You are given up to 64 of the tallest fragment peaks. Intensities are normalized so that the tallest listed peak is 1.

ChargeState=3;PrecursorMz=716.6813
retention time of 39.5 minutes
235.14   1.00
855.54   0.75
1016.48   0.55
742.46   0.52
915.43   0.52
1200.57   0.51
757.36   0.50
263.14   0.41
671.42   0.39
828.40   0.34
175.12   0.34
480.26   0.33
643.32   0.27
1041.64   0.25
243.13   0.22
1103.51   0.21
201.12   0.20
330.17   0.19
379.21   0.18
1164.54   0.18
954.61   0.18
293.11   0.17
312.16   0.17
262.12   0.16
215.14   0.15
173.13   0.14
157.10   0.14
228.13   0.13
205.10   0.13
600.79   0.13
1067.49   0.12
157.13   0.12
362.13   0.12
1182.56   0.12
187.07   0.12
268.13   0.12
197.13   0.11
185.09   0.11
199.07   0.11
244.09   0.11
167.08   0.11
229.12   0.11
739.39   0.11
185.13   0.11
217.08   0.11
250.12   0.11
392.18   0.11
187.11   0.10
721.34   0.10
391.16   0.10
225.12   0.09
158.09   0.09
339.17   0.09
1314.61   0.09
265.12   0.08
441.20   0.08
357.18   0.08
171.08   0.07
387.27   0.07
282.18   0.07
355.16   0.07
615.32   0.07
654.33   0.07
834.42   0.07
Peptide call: VYESLELNPSTSANYTGFR (prob. 0.99)
Modified residues: none
Chemical formula: C95H142N24O33
Calculated monoisotopic mass: 2147.0171 Da
Precursor error: +2.3 ppm
Explained intensity: 64%
Bond coverage: 14 of 18
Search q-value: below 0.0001
From protein: Exported protein (VSAL_II0821, B6ES89)
Observed mass: 2147.022 Da
Order not shown by the fragments: V1-Y2, S4-E6, G17-F18
Peak labels: 157.10 [int(PS-CO)], 158.09 [y1-NH3], 167.08 [int(PS-H2O)], 173.13 [int(SL-CO)], 175.12 [y1], 185.09 [int(PS)], 199.07 [int(ES-H2O)], 201.12 [int(SL)], 215.14 [int(LE-CO)], 217.08 [int(ES)], 225.12 [int(LE-H2O)], 228.13 [int(LN)], 235.14 [a2], 243.13 [int(LE)], 263.14 [b2], 265.12 [int(YT)], 293.11 [int(YE)], 312.16 [int(ESL-H2O)], 330.17 [int(ESL)], 339.17 [int(ELN-H2O)], 357.18 [int(ELN)], 379.21 [y3], 392.18 [b3], 480.26 [y4], 600.79 [y11^2+], 643.32 [y5], 721.34 [b6], 757.36 [y6], 828.40 [y7], 834.42 [b7], 915.43 [y8], 1016.48 [y9], 1103.51 [y10], 1182.56 [y11-H2O], 1200.57 [y11], 1314.61 [y12]
Likely co-fragmented peptide: FGGESVLAGNIIVR (2+, m/z 716.40): 205.10 [b2], 262.12 [b3], 387.27 [y3], 391.16 [b4], 671.42 [y6], 742.46 [y7], 855.54 [y8], 954.61 [y9], 1041.64 [y10]

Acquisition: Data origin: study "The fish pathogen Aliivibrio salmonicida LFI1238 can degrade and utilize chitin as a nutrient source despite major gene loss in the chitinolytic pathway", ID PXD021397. The analysed material came from Aliivibrio salmonicida LFI1238. Conditions of this sample: strain: LFI1238; medium: minimal medium with 1% beta-chitin as sole carbon source; time: mid-exponential phase. Protease used: trypsin. Run on Q Exactive, fragmented with HCD.